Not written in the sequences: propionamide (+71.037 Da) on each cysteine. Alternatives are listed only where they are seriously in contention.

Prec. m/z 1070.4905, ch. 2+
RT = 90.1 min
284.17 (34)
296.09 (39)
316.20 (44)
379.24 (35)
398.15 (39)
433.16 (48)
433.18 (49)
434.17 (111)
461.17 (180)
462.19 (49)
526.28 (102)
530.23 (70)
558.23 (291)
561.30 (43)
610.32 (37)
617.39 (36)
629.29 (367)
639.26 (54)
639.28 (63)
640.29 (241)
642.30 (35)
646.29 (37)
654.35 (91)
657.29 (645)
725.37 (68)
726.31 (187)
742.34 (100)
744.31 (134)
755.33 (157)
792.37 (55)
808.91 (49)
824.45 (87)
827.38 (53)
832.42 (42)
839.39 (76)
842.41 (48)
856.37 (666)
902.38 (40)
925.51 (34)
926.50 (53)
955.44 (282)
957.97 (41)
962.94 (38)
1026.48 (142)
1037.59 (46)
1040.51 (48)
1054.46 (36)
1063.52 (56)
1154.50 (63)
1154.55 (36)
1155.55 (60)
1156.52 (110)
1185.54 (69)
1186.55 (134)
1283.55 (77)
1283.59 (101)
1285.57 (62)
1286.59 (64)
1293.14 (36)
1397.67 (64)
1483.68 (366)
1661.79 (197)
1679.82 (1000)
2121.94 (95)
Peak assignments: 640.29 y6; 755.33 y7 +D; 856.37 y8 +T; 955.44 y9 +V; 1026.48 y10 +A; 1154.55 y11 +Q; 1283.59 y12 +E; 642.30 y12 2+; 1483.68 y14 +SL; 742.34 y14 2+; 1679.82 y16 +PV; 461.17 b4; 558.23 b5 +P; 657.29 b6 +V; 744.31 b7 +S; 1185.54 b11; 792.37 y8-CH4SO; 1661.79 y16-H2O; 296.09 b3-H2O; 639.28 b6-H2O; 726.31 b7-H2O; 839.39 b8-H2O; 629.29 a6; 526.28 int PVSLE; 654.35 int PVSLEQ
Candidate peptides:
#1 [-17.0265]-QDSFPVSLEQAVTDSAM[+15.9949]TSK	99%
PTMs: cyclisation to pyroglutamate on the N-terminus and oxidation on M17
Elemental formula: C90H142N22O36S
Calculated mass: 2138.9678 Da
Mass error: -0.6 ppm
Share of listed intensity explained: 72%
Bonds covered: 11 of 19
Precursor neutral mass: 2138.966 Da

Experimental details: The sample is from Homo sapiens. Digest: trypsin. Data acquired on timsTOF Pro.